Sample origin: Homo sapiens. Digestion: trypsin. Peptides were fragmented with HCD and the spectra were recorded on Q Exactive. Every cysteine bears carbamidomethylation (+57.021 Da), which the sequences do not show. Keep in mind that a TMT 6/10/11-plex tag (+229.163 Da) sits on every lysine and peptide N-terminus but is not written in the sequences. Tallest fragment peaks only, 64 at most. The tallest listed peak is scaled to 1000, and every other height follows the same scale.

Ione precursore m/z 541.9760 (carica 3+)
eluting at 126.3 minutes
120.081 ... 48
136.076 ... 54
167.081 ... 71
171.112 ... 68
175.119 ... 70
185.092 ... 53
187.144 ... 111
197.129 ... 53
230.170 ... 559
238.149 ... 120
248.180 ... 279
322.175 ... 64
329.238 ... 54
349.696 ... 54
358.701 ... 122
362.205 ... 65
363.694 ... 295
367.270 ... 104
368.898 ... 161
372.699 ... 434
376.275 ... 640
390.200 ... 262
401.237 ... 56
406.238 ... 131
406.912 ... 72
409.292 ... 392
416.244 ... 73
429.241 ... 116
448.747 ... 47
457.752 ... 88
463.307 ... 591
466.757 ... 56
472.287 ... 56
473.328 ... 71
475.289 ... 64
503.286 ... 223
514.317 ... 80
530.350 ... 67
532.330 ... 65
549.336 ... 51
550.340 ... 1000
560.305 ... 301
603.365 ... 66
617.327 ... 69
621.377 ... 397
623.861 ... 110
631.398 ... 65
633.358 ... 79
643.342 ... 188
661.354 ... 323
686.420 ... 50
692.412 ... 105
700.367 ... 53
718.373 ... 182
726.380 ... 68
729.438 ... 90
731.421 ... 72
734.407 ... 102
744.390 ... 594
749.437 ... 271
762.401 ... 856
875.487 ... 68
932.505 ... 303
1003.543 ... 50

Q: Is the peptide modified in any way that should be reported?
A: No, none.

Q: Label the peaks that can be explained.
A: {"y1 +K": 376.275, "y2 +S": 463.307, "y3 +S": 550.340, "y4 +A": 621.377, "y5 +A": 692.412, "y6 +G": 749.437, "b1 +C": 390.200, "b2 +I": 503.286, "b3 +G": 560.305, "b4 +T": 661.354, "b5 +T": 762.401, "b6 +L": 875.487, "b7 +G": 932.505, "b8 +A": 1003.543, "y3-18": 532.330, "y4-18": 603.365, "y6-18": 731.421, "b4-18": 643.342, "b5-18": 744.390, "a1": 362.205, "a2": 475.289, "a4": 633.358, "a5": 734.407, "internal IG": 171.112, "tag ion": 230.170}

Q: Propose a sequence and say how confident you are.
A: CIGTTLGAASSK (99%)

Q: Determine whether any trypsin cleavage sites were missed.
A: No missed cleavages.